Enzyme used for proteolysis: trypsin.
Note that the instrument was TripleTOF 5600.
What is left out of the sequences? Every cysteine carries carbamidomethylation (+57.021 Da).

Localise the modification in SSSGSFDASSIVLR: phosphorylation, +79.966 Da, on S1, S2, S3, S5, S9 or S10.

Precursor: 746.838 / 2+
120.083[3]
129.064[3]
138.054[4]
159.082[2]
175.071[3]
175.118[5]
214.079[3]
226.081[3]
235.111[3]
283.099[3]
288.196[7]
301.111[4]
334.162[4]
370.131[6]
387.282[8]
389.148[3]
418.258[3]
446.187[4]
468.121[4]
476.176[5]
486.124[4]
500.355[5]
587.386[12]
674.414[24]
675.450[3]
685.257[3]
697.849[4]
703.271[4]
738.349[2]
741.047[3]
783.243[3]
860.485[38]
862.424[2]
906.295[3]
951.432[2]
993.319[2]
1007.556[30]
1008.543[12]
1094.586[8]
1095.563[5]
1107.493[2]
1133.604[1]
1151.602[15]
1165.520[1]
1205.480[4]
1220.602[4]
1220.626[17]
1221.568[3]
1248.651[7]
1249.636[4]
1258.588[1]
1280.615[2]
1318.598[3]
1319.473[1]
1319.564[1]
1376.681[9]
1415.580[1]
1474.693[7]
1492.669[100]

The position is S3, as in SSS[Phospho]GSFDASSIVLR. ion(s): b2+ at 175.071 and y12+ at 1318.598 | fits: S3 | does not fit: S2. What is seen for b2+ at 175.071 and y12+ at 1318.598 fits S3 and does not fit S1. y10+ at 1094.586 and y11+ at 1151.602 can be explained by S3 but not by S5.

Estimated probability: 99%
Identified fragments:
175.118 y1+
500.355 y4+
587.386 y5+
674.414 y6+
860.485 y8+
1007.556 y9+
1094.586 y10+
1151.602 y11+
1318.598 y12+
175.071 b2+
486.124 b5+
906.295 b9+
993.319 b10+
1205.480 b12+
1133.604 y11-H2O+
1220.626 y12-H3PO4+
301.111 b4-H3PO4+
468.121 b5-H2O+
1107.493 b12-H3PO4+
697.849 p-H3PO4++
1492.669 p+
120.083 immonium F